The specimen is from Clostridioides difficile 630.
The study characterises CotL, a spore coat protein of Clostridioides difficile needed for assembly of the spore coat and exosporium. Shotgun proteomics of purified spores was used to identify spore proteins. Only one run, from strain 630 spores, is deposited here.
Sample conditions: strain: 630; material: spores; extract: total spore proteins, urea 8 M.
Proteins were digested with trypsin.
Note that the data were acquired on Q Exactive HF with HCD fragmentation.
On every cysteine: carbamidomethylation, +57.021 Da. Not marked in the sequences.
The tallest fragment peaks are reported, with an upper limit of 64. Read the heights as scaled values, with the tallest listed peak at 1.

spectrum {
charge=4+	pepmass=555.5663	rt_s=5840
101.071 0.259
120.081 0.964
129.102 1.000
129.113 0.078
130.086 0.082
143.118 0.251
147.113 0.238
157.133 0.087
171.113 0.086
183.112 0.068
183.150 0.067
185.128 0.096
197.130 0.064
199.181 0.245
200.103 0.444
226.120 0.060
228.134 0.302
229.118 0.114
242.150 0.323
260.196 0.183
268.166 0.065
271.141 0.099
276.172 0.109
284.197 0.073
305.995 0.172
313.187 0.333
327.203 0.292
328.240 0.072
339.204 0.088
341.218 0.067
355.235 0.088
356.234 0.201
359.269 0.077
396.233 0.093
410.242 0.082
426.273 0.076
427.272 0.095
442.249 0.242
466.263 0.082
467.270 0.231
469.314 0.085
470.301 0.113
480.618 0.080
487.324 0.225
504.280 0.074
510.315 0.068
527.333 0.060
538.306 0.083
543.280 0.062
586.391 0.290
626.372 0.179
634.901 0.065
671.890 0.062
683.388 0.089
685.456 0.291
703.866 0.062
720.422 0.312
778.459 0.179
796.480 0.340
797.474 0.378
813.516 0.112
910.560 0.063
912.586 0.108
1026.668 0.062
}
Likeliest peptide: FKVEFNDADKLVQVVQVIK, 99%
Mods: none; Formula: C103H167N25O29; Theoretical neutral mass: 2218.2362 Da; Precursor error: -0.0 ppm; Backbone bonds with an ion: 11 of 18; Protein: Electron transfer flavoprotein subunit alpha (etfA3, Q18AQ5); Position in protein: 180-198; Species: Clostridioides difficile; Precursor neutral mass: 2218.236 Da
What each peak is:
m/z 129.102: y1-H2O
m/z 120.081: F immonium
m/z 327.203: int(VQV)
m/z 685.456: y6
m/z 586.391: y5
m/z 101.071: Q immonium
m/z 147.113: y1
m/z 487.324: y4
m/z 260.196: y2
m/z 470.301: y4-NH3
m/z 813.516: y7
m/z 276.172: b2
m/z 912.586: y8
m/z 469.314: y4-H2O
m/z 130.086: y1-NH3
m/z 359.269: y3
m/z 426.273: int(VQVV)
m/z 504.280: b4
m/z 341.218: int(LVQ)
m/z 634.901: y11^2+
m/z 703.866: b12^2+